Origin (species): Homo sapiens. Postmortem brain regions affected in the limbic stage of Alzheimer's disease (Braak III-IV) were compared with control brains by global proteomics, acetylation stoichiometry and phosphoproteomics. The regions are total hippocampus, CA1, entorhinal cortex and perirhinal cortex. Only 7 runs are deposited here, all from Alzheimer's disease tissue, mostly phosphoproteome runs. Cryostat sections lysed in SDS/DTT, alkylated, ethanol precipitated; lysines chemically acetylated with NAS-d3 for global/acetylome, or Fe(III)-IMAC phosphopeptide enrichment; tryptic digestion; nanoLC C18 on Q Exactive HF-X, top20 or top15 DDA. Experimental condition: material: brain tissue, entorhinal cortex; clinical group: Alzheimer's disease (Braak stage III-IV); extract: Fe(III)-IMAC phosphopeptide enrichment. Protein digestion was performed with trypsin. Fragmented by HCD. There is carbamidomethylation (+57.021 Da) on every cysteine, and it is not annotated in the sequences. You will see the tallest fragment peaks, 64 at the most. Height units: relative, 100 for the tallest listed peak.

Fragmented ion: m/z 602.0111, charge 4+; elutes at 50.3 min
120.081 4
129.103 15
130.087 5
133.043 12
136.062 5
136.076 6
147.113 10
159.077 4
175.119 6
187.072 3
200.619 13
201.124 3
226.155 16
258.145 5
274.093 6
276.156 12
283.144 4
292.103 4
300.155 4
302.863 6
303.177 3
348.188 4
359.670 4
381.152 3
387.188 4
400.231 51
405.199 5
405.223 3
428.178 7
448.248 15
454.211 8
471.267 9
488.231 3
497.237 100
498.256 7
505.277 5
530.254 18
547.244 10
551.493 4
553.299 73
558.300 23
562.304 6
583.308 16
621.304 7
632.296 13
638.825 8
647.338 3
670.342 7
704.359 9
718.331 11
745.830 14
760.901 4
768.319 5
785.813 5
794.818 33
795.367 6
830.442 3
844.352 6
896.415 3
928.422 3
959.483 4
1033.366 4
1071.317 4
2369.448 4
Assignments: y4 at 400.231; b15++ at 794.818; y6 at 558.300; b15-H3PO4++ at 745.830; y4++ at 200.619; C(cam) immonium at 133.043; y7 at 718.331; y5 at 471.267; int PGTGD at 428.178; b16-H3PO4++ at 795.367; b16++ at 844.352; y1 at 175.119; b15-H2O++ at 785.813; y7++ at 359.670; b9 at 1033.366; b3-H2O at 292.103; y3 at 303.177; b4 at 381.152
Proposed peptides:
- GDHAS[+79.9663]LENEKPGTGDVCSAPAGR | 0.85
- GDHASLENEKPGT[+79.9663]GDVCSAPAGR | 0.05
The fragments leave the site open.
Elemental formula: C93H150N31O40PS
Precursor error: +1.6 ppm
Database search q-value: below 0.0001
Protein match: Raftlin (RFTN1, Q14699)
Location: 195-217
Observed mass: 2404.015 Da